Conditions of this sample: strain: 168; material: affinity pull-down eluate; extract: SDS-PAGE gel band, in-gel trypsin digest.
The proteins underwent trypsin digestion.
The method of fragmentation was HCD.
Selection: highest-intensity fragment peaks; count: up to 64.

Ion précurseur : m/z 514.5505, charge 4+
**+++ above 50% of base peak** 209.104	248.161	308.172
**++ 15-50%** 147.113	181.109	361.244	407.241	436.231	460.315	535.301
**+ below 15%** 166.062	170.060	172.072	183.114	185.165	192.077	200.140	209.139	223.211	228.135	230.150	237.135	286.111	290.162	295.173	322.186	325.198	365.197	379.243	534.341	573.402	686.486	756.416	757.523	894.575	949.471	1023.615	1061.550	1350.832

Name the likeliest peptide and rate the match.
VAHVQVGNNLEHALLVLTK - 99%

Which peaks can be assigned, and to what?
{"y1": 147.113, "internal GN": 172.072, "internal AH-CO": 181.109, "internal VQ-CO": 200.140, "internal AH": 209.104, "internal HV-CO": 209.139, "internal VQ": 228.135, "y2-H2O": 230.150, "internal HV": 237.135, "y2": 248.161, "b3-H2O": 290.162, "b3": 308.172, "internal HAL": 322.186, "y3": 361.244, "internal HVQ": 365.197, "a4": 379.243, "b4": 407.241, "internal AHVQ": 436.231, "y4": 460.315, "b5": 535.301, "y5": 573.402, "y6": 686.486, "y7": 757.523, "y8": 894.575, "y9": 1023.615}

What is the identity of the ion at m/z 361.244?
m/z 361.244: y3, the last 3 residues (LTK), charge 1+.